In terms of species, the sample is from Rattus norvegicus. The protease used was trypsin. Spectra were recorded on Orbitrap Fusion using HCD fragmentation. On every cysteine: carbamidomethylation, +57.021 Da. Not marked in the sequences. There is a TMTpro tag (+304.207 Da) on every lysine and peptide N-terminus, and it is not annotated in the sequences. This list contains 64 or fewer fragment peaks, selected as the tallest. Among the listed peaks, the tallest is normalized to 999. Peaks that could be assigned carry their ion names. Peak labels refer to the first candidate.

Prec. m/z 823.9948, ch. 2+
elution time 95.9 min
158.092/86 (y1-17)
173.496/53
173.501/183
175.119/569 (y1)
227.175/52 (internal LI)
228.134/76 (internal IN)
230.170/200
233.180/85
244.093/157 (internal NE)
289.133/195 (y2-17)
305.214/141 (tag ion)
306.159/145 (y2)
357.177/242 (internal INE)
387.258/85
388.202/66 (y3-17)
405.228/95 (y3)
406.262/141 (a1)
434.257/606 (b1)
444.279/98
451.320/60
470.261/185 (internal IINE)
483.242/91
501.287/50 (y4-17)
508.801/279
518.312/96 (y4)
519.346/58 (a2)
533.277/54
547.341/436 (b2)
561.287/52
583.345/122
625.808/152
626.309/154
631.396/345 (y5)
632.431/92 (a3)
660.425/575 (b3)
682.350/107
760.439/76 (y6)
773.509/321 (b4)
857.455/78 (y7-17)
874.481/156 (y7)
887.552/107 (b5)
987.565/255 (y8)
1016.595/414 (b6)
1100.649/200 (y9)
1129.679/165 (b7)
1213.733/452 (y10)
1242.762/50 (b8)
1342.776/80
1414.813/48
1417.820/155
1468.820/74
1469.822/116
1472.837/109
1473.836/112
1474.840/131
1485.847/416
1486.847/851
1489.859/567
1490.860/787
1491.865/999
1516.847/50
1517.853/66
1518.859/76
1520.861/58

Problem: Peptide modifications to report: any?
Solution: Negative.

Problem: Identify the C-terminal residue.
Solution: Arginine, symbol R.

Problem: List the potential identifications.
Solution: ELIINEILVMR (confidence 99%)

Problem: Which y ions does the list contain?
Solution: y1, y2, y3, y4, y5, y6, y7, y8, y9 and y10.

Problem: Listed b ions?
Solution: b1, b2, b3, b4, b5, b6, b7 and b8.

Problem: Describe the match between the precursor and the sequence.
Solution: -0.7 ppm, based on a calculated m/z of 823.9954.

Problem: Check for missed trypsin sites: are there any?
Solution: It has none.